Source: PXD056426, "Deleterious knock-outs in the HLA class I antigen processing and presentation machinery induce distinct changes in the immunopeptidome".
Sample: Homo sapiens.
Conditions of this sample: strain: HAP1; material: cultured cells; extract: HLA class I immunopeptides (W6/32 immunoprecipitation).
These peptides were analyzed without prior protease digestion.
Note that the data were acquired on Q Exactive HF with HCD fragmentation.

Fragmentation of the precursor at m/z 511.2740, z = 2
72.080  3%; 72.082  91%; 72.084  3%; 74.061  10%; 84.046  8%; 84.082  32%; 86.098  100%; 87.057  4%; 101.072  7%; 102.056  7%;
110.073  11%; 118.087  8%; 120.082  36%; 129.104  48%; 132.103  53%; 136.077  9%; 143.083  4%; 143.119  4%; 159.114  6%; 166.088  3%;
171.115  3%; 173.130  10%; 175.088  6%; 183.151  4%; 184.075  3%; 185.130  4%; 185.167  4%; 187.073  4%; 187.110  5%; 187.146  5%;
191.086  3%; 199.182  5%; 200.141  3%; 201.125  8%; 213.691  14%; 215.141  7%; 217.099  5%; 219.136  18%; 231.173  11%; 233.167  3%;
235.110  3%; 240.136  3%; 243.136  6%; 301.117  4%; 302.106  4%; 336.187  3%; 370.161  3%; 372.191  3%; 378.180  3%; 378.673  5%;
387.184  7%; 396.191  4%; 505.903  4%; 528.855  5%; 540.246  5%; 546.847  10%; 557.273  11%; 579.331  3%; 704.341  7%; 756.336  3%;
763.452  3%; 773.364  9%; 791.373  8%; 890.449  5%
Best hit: KQDGQFSVL
ID confidence: secure, 99%
Theoretical neutral mass: 1020.5240 Da; Precursor error: +9.2 ppm; Matched intensity: 45%; Taxon: Bos taurus; Measured neutral mass: 1020.533 Da
Annotation:
132.103	y1
231.173	y2
372.191	b3
557.273	b5
704.341	b6
791.373	b7
396.191	b7^2
890.449	b8
240.136	b2-NH3
540.246	b5-NH3
773.364	b7-H2O
387.184	b7-H2O^2
301.117	QDG internal
72.080	Imm-V
84.046	Imm-Q-NH3
84.082	Imm-K-NH3
86.098	Imm-L/I
101.072	Imm-Q
120.082	Imm-F